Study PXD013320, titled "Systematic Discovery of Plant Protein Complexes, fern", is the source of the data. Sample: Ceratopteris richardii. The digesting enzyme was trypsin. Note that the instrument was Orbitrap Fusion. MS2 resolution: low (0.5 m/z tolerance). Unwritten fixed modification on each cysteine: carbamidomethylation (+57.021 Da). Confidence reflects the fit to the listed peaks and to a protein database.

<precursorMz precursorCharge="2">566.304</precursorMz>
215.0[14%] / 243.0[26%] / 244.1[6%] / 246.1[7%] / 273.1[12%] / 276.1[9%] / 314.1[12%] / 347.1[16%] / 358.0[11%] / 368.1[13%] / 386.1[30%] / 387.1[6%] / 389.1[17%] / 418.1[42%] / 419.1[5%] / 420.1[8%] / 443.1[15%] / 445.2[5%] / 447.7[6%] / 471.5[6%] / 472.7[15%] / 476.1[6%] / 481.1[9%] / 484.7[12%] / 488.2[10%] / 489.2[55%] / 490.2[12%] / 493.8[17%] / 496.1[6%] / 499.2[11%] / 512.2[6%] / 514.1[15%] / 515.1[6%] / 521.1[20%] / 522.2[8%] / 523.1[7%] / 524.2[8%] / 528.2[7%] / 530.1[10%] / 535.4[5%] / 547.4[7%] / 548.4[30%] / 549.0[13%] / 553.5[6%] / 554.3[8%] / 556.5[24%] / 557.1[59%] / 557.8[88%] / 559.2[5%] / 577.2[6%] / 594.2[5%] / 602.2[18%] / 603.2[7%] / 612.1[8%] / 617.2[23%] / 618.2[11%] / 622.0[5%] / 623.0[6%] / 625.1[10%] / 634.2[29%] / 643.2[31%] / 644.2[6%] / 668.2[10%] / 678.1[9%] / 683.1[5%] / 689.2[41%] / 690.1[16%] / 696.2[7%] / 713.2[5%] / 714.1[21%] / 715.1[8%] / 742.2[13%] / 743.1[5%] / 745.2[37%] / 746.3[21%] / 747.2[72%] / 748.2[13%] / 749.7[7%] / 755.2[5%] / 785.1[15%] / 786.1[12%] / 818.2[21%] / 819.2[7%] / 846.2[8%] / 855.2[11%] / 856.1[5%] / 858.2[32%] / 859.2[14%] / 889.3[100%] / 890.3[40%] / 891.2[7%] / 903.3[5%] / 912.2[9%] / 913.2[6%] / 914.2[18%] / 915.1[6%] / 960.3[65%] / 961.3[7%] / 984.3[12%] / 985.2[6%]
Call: LEAESLAATAR, high, 99%
Mods: none; Chemical formula: C47H82N14O18; Theoretical neutral mass: 1130.5932 Da; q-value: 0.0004; Protein: UVR domain-containing protein (KP509_05G055800, A0A8T2UT80); Taxon: Ceratopteris richardii
Peaks accounted for: [(246.1, "y2 +AR"), (347.1, "y3 +T"), (418.1, "y4 +A"), (489.2, "y5 +A"), (602.2, "y6 +L"), (689.2, "y7 +S"), (818.2, "y8 +E"), (889.3, "y9 +A"), (243.0, "b2 +LE"), (314.1, "b3 +A"), (443.1, "b4 +E"), (530.1, "b5 +S"), (643.2, "b6 +L"), (714.1, "b7 +A"), (625.1, "b6-H2O"), (696.2, "b7-H2O"), (215.0, "a2"), (557.1, "p-H2O^2"), (419.1, "y4 iso1"), (490.2, "y5 iso1"), (603.2, "y6 iso1"), (644.2, "b6 iso1"), (690.1, "y7 iso1"), (715.1, "b7 iso1"), (819.2, "y8 iso1"), (890.3, "y9 iso1")]